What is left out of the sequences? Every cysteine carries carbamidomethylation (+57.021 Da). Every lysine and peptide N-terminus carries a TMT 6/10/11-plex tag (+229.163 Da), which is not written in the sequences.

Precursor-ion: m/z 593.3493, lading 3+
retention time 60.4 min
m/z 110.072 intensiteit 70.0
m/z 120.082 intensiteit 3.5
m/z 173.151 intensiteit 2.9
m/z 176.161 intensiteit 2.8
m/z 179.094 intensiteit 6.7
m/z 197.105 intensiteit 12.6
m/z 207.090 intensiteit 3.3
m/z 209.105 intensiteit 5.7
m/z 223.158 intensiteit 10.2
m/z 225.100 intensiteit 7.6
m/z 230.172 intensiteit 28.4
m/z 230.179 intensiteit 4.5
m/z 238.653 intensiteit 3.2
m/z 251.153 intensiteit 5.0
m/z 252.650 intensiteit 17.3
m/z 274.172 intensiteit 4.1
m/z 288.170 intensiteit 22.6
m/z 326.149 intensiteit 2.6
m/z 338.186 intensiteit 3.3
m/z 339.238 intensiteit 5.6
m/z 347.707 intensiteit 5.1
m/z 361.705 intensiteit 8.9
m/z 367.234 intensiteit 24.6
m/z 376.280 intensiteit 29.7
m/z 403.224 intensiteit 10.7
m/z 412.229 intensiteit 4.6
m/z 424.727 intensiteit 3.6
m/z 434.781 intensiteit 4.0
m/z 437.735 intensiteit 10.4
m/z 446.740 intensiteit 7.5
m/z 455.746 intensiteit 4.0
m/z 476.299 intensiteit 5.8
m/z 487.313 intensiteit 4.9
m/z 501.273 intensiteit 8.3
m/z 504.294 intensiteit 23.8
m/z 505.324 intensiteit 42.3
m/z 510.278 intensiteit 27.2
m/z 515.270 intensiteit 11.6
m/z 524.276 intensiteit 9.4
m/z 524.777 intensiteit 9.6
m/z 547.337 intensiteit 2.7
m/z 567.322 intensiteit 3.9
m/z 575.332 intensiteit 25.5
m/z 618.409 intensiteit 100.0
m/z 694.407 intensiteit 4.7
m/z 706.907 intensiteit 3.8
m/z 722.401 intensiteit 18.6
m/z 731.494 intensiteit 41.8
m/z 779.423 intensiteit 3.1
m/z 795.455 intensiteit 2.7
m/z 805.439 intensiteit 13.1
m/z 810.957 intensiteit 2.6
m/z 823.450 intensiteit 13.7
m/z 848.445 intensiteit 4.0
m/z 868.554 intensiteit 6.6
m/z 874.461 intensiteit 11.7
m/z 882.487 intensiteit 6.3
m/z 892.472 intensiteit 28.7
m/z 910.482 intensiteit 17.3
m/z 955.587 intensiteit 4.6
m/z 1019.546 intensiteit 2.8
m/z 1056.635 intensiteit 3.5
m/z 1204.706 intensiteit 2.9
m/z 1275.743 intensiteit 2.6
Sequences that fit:
1) HHAFTSHILEK (prob. 99%)
Calculated mass: 1777.0041 Da
Protein: Large ribosomal subunit protein bL35 (rpmI, B8FZK1)
Position in protein: 25-35
Organism: Desulfitobacterium hafniense
Neutral mass: 1777.026 Da
Order not shown by the fragments: none
Interpreted peaks:
110.072,imm(H)
120.082,imm(F)
197.105,internal-SH-CO
207.090,internal-SH-H2O
209.105,internal-HA
223.158,internal-HI-CO
225.100,internal-SH
230.172,tag ion
251.153,internal-HI
252.650,b2^2+
288.170,b3^2+
326.149,internal-TSH
338.186,internal-SHI
339.238,a1
361.705,b4^2+
367.234,b1
376.280,y1
403.224,b5-H2O^2+
412.229,b5^2+
434.781,y5^2+
446.740,b6-H2O^2+
455.746,b6^2+
476.299,a2
487.313,y2-H2O
504.294,b2
505.324,y2
515.270,b7-H2O^2+
524.276,b7^2+
524.777,b7^2+ 13C
547.337,a3
575.332,b3
618.409,y3
694.407,a4
722.401,b4
731.494,y4
795.455,a5
805.439,b5-H2O
823.450,b5
868.554,y5
882.487,a6
892.472,b6-H2O
910.482,b6
955.587,y6
1056.635,y7

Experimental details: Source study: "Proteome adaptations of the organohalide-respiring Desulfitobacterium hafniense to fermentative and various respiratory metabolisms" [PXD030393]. The biological source of the sample is Desulfitobacterium hafniense DCB-2. Sample details: strain: DCB-2; material: cells; extract: OFF-Gel peptide fraction; fraction: 10. Protein cleavage by trypsin. Spectra were acquired by HCD fragmentation; the instrument was Orbitrap Fusion Lumos.